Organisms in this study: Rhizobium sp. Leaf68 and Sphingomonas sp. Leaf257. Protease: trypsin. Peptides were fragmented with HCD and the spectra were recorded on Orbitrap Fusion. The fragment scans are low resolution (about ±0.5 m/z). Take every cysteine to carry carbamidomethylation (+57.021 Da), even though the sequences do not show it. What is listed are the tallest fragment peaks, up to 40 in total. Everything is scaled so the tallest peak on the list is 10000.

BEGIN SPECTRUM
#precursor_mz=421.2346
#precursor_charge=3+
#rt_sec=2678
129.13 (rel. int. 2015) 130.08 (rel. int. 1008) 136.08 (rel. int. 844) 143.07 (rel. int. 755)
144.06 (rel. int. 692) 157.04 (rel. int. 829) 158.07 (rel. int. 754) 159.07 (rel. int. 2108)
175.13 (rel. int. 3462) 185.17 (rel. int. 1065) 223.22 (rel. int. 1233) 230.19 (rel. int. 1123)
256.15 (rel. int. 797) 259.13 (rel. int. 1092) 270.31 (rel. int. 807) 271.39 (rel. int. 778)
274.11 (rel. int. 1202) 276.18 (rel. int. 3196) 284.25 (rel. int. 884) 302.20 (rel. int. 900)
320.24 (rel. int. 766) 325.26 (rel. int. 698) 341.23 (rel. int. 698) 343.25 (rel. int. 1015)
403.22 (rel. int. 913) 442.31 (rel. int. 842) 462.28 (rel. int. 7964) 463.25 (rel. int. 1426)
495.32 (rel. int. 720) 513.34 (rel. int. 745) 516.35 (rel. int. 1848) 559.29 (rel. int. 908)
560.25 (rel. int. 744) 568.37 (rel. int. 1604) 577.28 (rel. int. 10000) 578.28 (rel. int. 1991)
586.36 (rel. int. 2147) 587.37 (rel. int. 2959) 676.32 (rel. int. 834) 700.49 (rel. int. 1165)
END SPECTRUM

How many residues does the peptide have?
It has 11 residues.

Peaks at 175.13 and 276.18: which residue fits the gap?
The difference is 101.05, which corresponds to threonine (T), residue mass 101.05.

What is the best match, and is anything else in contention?
TKIVGSVDWTR - 99%

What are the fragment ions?
175.13 = y1, 276.18 = y2, 462.28 = y3, 577.28 = y4, 676.32 = y5, 230.19 = b2, 442.31 = b4, 586.36 = b6, 259.13 = y2-17, 559.29 = y4-18, 325.26 = b3-18, 568.37 = b6-18, 343.25 = b3 or b7^2, 159.07 = immonium W, 463.25 = y3 13C, 578.28 = y4 13C

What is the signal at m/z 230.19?
m/z 230.19: b2, the first 2 residues (TK), charge 1+.

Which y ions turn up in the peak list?
y1, y2, y3, y4 and y5.

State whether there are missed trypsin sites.
1 left uncut: after K2.